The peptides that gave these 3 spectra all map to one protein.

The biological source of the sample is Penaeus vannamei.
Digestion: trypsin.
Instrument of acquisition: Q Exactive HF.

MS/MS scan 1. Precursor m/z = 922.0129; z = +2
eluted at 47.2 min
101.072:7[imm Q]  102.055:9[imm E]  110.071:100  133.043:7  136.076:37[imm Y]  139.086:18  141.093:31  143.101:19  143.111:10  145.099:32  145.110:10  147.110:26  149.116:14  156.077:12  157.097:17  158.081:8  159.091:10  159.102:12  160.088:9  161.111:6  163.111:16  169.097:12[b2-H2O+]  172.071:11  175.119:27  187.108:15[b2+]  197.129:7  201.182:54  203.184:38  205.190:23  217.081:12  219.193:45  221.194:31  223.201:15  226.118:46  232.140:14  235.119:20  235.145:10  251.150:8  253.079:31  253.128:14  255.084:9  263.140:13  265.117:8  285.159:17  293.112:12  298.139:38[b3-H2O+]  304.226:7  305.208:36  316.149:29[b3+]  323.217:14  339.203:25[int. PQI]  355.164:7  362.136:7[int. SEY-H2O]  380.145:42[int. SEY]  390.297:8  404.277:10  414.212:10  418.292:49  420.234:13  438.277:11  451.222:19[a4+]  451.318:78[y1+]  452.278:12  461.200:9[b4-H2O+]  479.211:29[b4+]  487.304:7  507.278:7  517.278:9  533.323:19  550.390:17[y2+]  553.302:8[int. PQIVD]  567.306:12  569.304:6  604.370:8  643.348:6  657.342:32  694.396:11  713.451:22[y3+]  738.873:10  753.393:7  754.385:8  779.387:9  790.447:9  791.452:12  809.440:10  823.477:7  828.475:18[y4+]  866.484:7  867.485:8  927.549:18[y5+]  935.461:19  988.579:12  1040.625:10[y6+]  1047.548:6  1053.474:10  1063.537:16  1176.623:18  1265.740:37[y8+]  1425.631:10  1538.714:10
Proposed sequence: VSEYVPQIVDYVK[+304.2054]
Chance of being right: 99%
Other candidates: none in contention

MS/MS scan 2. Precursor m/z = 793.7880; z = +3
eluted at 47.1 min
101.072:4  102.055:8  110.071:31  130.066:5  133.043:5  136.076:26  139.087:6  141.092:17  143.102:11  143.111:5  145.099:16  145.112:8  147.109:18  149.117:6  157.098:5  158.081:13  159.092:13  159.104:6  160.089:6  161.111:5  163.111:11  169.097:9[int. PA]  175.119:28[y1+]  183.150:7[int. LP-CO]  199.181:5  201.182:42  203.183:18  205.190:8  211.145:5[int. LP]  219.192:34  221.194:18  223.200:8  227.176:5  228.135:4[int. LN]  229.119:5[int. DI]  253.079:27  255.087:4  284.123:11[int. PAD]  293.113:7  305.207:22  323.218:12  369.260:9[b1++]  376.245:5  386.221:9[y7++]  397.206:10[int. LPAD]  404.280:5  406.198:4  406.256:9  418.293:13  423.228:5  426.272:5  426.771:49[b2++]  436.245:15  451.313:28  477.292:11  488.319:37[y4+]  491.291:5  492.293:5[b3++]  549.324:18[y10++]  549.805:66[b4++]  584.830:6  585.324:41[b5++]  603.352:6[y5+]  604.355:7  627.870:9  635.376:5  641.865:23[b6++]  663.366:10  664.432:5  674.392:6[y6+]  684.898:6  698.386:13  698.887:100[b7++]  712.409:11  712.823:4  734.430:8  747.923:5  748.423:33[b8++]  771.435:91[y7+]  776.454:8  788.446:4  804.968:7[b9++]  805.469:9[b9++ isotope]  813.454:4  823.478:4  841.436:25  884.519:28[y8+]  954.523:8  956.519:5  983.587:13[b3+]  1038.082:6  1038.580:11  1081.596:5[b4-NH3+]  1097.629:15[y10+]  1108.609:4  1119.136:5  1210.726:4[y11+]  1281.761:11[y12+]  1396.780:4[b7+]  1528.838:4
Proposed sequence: [+304.2054]-K[+304.2054]DMDALNVLPADIVTR
Chance of being right: 99%
Other candidates: none in contention

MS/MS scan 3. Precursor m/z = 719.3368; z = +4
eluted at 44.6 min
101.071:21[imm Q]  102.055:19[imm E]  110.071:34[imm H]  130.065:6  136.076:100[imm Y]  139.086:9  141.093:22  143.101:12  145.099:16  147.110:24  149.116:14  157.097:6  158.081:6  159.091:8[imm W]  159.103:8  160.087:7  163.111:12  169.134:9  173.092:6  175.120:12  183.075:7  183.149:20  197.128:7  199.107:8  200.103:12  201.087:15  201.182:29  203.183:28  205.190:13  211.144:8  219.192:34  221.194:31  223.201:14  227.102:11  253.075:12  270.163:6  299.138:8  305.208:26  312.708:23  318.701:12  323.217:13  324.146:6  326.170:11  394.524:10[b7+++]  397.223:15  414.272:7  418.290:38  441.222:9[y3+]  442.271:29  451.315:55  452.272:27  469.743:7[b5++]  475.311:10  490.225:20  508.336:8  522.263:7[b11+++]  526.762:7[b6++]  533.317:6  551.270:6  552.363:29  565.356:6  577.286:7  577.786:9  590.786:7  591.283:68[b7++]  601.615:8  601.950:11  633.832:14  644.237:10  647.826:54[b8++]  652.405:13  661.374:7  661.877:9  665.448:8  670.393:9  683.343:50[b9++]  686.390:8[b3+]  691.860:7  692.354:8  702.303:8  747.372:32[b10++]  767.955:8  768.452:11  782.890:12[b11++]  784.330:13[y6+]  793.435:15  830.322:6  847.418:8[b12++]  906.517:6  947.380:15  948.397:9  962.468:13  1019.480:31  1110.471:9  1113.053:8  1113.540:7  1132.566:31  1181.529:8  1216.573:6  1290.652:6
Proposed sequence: [+304.2054]-FPHHDNELAQAEAYYNNDHWV
Chance of being right: 99%
Other candidates: none in contention

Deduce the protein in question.
Cysteine--tRNA ligase, cytoplasmic (C7M84_014394, A0A3R7QHD6).

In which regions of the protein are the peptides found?
KDMDALNVLPADIVTR (214-229), VSEYVPQIVDYVK (230-242), FPHHDNELAQAEAYYNNDHWV (358-378).

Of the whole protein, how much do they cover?
50 out of 719 residues (7%).